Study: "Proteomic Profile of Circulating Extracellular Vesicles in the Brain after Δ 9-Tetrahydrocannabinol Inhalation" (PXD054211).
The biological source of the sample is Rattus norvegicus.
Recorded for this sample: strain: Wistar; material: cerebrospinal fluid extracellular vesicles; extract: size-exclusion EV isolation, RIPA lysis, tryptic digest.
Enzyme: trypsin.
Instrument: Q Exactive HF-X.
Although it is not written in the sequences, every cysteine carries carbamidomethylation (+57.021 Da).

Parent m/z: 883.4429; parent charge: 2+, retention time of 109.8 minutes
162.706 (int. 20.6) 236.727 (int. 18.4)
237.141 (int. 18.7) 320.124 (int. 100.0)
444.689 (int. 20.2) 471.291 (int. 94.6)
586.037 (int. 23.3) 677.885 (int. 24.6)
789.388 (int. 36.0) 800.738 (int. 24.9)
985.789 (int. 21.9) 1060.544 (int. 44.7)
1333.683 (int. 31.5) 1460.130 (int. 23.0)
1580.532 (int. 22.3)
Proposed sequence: FGDLSSVSAIM(ox)GNPQVK
Confidence: 0.90
Alternatives: none close
Chemical formula: C76H124N20O26S
Precursor mass error: -0.2 ppm
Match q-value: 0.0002
Assigned peaks: b3 = 320.124 | y4 = 471.291 | y7 = 789.388 | y10 = 1060.544 | y13 = 1333.683